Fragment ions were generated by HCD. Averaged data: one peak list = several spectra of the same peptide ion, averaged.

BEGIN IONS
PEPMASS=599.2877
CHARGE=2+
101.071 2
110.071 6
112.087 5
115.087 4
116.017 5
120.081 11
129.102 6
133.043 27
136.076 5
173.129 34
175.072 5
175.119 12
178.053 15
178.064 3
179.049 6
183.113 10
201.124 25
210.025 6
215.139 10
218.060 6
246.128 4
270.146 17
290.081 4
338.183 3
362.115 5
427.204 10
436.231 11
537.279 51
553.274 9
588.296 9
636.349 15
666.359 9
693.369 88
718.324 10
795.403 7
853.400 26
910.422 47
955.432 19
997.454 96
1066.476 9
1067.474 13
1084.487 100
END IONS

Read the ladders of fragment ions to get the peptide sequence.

Precursor at m/z 599.2877 and 2+, hence neutral mass 1196.561 Da.

With water plus a proton (19.018) as the starting point, the y ladder from the C-terminus reads:
y ion 436.231: +417.213 = a stretch of undetermined residues
y ion 537.279: +101.048 = T
y ion 636.349: +99.070 = V
y ion 693.369: +57.020 = G
y ion 853.400: +160.031 = a gap that may be C + G (this step gives no order)
y ion 910.422: +57.022 = G
y ion 997.454: +87.032 = S
y ion 1084.487: +87.033 = S
MH+ - last y ion: 113.08 = L/I

That gives LSSG<160.031>GVT<417.213>; these steps do not settle the rest. Any L could be I.

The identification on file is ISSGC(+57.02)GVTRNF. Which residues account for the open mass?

160.031 Da is C(+57.02), whose residues add up to 160.031.
417.213 Da is RNF, whose residues add up to 417.212.
The whole peptide comes to 1196.561 Da, against 1196.561 measured.

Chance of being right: 0.99
Ion assignments: 112.087 [R-NH3 immonium] | 120.081 [F immonium] | 133.043 [C(cam) immonium] | 173.129 [a(2)] | 175.072 [internal SS] | 183.113 [b(2)-H2O] | 201.124 [b(2)] | 218.060 [internal GC(+57.02)] | 270.146 [b(3)-H2O] | 338.183 [y(6)-H2O++] | 362.115 [internal SGC(+57.02)G] | 427.204 [y(7)++] | 436.231 [y(3)] | 537.279 [y(4)] | 636.349 [y(5)] | 693.369 [y(6)] | 853.400 [y(7)] | 910.422 [y(8)] | 997.454 [y(9)] | 1066.476 [y(10)-H2O] | 1084.487 [y(10)]